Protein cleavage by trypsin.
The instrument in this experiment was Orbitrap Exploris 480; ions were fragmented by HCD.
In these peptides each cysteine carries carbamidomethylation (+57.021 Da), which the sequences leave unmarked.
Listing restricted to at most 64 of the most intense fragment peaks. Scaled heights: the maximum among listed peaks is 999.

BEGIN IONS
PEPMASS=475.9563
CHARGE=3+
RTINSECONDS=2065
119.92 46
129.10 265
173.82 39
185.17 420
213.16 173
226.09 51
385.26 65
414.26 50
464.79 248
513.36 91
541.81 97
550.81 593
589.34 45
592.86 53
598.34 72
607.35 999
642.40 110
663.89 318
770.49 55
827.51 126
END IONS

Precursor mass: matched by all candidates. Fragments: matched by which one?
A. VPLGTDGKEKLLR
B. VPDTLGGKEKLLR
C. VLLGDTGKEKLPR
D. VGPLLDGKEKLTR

Option C.

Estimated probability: 0.99
Peaks accounted for:
- a2, 185.17
- b2, 213.16
- y3, 385.26
- y7++, 414.26
- y8++, 464.79
- y4, 513.36
- y10-H2O++, 541.81
- y10++, 550.81
- y11-H2O++, 598.34
- y11++, 607.35
- y5, 642.40
- y12++, 663.89
- y6, 770.49
- y7, 827.51